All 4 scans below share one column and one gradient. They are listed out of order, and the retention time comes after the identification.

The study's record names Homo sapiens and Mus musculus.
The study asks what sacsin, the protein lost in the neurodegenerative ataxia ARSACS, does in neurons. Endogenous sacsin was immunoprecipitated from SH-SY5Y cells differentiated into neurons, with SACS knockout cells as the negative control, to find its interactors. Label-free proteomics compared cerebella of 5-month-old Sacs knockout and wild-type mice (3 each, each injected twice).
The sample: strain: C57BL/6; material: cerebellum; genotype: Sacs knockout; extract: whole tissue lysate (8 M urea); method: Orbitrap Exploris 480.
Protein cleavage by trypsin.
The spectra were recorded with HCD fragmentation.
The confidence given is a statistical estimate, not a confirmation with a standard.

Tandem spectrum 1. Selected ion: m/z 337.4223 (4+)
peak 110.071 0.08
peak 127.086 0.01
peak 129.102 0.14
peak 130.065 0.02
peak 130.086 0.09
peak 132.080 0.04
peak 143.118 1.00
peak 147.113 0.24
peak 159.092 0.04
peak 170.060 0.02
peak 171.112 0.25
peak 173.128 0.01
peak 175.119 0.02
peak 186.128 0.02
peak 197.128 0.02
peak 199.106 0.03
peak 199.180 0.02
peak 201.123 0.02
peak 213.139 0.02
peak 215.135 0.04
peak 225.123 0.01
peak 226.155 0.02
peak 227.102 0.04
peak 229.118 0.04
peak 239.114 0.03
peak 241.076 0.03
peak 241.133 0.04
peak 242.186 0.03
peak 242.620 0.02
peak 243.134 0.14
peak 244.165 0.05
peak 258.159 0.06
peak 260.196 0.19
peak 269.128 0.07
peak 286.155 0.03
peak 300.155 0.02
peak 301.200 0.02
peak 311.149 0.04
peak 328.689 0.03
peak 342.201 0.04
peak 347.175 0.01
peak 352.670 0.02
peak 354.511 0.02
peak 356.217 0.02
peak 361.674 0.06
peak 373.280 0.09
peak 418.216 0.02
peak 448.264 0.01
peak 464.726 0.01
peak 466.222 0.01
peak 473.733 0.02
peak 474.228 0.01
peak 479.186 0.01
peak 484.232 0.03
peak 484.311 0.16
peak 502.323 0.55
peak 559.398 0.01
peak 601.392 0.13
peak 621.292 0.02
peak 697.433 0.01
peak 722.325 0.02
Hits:
  WVPEITHHCPK, probability 99%
Explained peaks: imm(H) = 110.07, y1-H2O = 129.10, y1-NH3 = 130.09, y1 = 147.11, imm(W) = 159.09, y2-H2O = 226.16, y4++ = 242.62, y2 = 244.17, a2 = 258.16, b2 = 286.16, y5++ = 311.15, y3 = 347.18, y6-H2O++ = 352.67, y9+++ = 354.51, y6++ = 361.67, y7++ = 418.22, y4-H2O = 466.22, y8-H2O++ = 473.73, y8-NH3++ = 474.23, y4 = 484.23, y5 = 621.29
Retention time: 27.6 min

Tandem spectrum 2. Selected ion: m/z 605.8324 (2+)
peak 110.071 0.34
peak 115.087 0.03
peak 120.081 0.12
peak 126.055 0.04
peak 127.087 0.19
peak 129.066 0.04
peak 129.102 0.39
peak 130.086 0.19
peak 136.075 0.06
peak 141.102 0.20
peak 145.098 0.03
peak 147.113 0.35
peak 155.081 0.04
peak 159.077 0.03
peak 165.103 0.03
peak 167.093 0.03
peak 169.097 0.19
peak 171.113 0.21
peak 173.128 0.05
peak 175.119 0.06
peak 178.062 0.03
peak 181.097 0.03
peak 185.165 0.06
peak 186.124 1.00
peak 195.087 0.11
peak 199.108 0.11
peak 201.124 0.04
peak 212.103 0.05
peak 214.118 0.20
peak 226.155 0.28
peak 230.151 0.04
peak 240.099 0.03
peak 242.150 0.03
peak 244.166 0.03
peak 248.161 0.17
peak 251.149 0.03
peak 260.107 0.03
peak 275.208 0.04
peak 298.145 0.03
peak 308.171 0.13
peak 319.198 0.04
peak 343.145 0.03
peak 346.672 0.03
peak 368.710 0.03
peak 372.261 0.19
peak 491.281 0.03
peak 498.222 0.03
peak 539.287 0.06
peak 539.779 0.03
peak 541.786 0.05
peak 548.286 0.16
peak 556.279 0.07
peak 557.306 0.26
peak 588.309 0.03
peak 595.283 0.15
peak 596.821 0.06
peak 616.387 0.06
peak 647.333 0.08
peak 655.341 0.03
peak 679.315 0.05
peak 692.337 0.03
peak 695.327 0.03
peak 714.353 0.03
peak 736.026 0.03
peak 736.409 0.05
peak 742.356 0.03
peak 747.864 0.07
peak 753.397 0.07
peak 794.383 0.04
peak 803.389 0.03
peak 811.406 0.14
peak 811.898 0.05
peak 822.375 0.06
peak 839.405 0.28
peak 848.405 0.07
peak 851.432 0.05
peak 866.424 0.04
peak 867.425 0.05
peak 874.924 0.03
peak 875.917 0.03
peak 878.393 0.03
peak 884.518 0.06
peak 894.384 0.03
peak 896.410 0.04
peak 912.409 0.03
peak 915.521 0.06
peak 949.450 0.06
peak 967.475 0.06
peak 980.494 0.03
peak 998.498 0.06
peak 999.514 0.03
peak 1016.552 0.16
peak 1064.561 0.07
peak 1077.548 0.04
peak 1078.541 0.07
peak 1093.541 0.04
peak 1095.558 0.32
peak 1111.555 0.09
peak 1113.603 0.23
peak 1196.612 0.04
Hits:
  PPTGNQPFPKK, probability 99%
Explained peaks: imm(F) = 120.08, y1-H2O = 129.10, y1-NH3 = 130.09, y1 = 147.11, y2 = 275.21, y3 = 372.26, y10++ = 557.31, b6 = 595.28, y5 = 616.39, b7 = 692.34, a8 = 811.41, b8-NH3 = 822.38, b8 = 839.41, y9 = 1016.55, b10 = 1064.56, y10 = 1113.60
Retention time: 42.4 min

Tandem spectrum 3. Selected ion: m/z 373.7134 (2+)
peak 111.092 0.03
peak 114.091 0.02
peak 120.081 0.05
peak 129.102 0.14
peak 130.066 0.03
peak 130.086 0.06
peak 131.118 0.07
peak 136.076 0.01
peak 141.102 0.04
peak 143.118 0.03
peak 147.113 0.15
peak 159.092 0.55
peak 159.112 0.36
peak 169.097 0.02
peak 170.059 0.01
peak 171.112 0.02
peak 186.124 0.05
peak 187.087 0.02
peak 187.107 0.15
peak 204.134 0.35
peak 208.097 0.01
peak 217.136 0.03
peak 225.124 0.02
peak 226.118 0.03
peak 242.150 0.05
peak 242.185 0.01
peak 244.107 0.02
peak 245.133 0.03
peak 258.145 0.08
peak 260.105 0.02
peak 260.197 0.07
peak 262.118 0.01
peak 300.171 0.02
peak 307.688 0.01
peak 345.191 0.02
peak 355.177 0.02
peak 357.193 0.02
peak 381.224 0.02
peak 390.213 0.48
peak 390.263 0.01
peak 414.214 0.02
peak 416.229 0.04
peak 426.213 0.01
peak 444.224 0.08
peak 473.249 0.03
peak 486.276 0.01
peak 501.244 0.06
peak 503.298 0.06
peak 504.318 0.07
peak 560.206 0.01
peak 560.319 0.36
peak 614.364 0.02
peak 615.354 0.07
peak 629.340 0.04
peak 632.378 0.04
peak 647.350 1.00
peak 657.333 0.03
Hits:
  VSGLWGK, probability 99%
Explained peaks: y1-H2O = 129.10, y1-NH3 = 130.09, internal GL-CO = 143.12, y1 = 147.11, imm(W) = 159.09, a2 = 159.11, b2-H2O = 169.10, internal GL = 171.11, y2-H2O = 186.12, b2 = 187.11, y2 = 204.13, b3-H2O = 226.12, internal WG = 244.11, internal SGL = 258.15, internal LW = 300.17, internal GLW = 357.19, y3 = 390.21, internal GLWG = 414.21, internal SGLW = 444.22, y4-NH3 = 486.28, y4 = 503.30, y5 = 560.32, y6-H2O = 629.34, y6 = 647.35
Retention time: 36.5 min

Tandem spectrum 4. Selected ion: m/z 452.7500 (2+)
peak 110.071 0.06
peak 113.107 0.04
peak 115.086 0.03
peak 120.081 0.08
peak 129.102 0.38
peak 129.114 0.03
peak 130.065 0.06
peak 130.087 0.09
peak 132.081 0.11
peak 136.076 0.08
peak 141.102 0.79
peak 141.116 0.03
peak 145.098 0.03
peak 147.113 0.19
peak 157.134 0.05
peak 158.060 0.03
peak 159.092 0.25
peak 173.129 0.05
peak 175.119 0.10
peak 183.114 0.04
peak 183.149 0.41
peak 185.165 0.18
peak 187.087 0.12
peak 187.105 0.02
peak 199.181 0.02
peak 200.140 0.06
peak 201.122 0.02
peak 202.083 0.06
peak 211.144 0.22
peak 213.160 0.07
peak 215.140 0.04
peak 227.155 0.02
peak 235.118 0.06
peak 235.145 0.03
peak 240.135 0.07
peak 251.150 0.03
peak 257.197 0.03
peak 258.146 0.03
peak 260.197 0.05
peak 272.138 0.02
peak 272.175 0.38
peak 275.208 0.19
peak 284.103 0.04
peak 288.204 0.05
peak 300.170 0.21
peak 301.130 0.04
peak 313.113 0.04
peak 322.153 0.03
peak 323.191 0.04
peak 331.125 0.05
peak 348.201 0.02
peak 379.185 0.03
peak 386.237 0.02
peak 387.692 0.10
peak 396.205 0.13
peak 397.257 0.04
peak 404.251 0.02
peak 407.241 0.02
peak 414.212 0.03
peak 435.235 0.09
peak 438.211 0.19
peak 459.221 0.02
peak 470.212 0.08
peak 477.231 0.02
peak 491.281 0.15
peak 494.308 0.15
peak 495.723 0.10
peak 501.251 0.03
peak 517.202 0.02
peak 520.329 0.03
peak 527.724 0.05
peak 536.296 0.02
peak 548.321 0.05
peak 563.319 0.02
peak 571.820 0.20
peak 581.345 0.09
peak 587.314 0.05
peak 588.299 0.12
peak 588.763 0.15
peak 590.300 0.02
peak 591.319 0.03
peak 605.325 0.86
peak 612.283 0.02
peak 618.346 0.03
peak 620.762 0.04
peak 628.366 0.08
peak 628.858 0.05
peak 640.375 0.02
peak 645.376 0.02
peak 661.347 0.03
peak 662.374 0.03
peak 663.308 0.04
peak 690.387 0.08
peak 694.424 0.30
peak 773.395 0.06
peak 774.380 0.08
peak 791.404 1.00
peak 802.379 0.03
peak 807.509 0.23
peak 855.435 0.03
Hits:
  IWNSEKK, probability 90%
Explained peaks: y1-H2O = 129.10, y1-NH3 = 130.09, y1 = 147.11, imm(W) = 159.09, y2-H2O = 257.20, a2 = 272.18, y2 = 275.21, b2 = 300.17, internal NSE-H2O = 313.11, internal NSE = 331.13, y3-H2O = 386.24, y6-NH3++ = 387.69, y6++ = 396.21, y3 = 404.25, b3 = 414.21, internal NSEK = 459.22, y4 = 491.28, internal WNSE = 517.20, y5-H2O = 587.31, y5-NH3 = 588.30, y5 = 605.33, b5-H2O = 612.28, y6-H2O = 773.40, y6-NH3 = 774.38, y6 = 791.40
Retention time: 29.0 min